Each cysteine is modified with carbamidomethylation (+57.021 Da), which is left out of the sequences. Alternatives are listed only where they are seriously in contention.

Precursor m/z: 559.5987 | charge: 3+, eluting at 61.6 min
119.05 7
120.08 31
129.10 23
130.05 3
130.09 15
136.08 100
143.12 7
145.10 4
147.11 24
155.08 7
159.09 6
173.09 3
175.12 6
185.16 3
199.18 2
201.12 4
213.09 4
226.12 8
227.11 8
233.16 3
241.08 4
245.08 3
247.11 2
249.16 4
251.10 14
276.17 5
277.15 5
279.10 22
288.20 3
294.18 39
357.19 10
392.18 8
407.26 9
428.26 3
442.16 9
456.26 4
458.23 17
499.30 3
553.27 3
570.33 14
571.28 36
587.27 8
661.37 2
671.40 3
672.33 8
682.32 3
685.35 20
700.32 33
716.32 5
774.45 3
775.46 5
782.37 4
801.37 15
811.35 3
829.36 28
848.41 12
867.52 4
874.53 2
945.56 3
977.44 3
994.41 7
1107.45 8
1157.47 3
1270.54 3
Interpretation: (ac)-ASRVDEEYDYLFK
Probability correct: 99%
Could also be: none
Explained intensity: 79%
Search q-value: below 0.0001
Protein: Uncharacterized protein (PTTT1_LOCUS17325, A0A8J9X3R6)
Position in protein: 2-14
Organism: Phaeodactylum tricornutum
Neutral mass: 1675.774 Da
Residues whose order the peaks leave open: S2-R3
Fragment assignments: F immonium = 120.08, y1-H2O+ = 129.10, y1-NH3+ = 130.09, Y immonium = 136.08, y1+ = 147.11, a2+ = 173.09, internal-DE = 245.08, internal-YD-CO = 251.10, y2-H2O+ = 276.17, y2-NH3+ = 277.15, internal-YD = 279.10, y2+ = 294.18, b3+ = 357.19, internal-DYL = 392.18, y3+ = 407.26, a4+ = 428.26, internal-YDY = 442.16, b4+ = 456.26, internal-SRVD = 458.23, b5-H2O+ = 553.27, y4+ = 570.33, b5+ = 571.28, a6+ = 672.33, b6-H2O+ = 682.32, y5+ = 685.35, b6+ = 700.32, y12++ = 782.37, a7+ = 801.37, b7-H2O+ = 811.35, b7+ = 829.36, y6+ = 848.41, b9+ = 1107.45

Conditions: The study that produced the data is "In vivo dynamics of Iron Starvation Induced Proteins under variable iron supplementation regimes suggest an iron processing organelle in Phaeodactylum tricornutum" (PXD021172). Derived from Phaeodactylum tricornutum. Experimental condition: material: cells. Cleavage enzyme: trypsin. MS/MS acquired on Q Exactive Plus.